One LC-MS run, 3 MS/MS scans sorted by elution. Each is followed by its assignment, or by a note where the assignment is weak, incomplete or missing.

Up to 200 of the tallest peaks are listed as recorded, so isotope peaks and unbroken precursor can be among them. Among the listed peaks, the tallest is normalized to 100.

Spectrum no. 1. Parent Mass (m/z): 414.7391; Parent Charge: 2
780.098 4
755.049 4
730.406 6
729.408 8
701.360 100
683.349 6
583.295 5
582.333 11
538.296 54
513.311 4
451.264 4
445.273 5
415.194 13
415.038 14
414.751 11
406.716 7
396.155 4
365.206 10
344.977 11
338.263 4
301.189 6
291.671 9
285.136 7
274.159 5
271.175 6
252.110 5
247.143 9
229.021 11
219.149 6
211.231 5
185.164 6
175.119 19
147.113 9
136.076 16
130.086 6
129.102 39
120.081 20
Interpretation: VFHNALK (prob. 0.70)
Peak assignments:
immonium F 120.081
y1-H2O 129.102
y1-NH3 130.086
y1 147.113
a2 219.149
b2 247.143
y5 2+ 291.671
y6 2+ 365.206
y4 445.273
y5 582.333
y6 729.408
y6 isotope 730.406

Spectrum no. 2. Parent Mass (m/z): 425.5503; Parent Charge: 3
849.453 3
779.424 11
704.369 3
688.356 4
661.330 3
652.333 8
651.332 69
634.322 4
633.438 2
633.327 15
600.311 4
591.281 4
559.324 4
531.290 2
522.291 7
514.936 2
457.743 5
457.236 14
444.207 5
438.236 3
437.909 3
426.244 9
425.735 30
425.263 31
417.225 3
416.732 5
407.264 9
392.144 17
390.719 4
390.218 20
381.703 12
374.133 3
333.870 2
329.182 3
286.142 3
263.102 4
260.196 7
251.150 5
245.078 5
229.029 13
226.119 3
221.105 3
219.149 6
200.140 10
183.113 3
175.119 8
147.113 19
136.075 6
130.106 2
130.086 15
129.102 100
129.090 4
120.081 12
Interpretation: KAEQEVEQWK (prob. 0.50)
Peak assignments:
y1-H2O 129.102
y1-NH3 130.086
y1-H2O isotope 130.106
y1 147.113
b2-NH3 183.113
b2 200.140
b3 329.182
b4 457.236
Looks chimeric with: AKEDFLK, 2+, precursor 425.74. Ions: y2 260.196, y3 407.264, b4 444.207, y4 522.291, b5 591.281, y5 651.332, y6 779.424

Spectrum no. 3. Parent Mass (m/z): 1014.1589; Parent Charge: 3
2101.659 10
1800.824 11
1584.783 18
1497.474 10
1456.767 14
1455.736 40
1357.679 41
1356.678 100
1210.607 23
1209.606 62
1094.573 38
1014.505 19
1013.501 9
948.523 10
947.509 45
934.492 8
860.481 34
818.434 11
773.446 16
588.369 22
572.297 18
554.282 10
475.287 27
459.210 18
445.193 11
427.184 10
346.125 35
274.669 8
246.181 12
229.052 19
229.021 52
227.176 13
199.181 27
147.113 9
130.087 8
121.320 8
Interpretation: no confident match
A peptide near this m/z would explain some peaks: LLSEEVFDFSSGQITQVK, 2+, precursor 1014.02. Ions: y1 147.113, b2 227.176, y2 246.181, y4 475.287, b5 572.297, y5 588.369, y7 773.446, b7 818.434, y8 860.481, y9 947.509, y11 1209.606, y12 1356.678, y14 1584.783

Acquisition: Material from Homo sapiens was analysed. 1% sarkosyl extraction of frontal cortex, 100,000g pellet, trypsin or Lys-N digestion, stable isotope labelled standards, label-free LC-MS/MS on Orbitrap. Conditions of this sample: material: frontal cortex; clinical group: Alzheimer's disease. The protein sample was treated with trypsin for digestion. The mass spectrometer used was Orbitrap Eclipse, with HCD as the fragmentation method.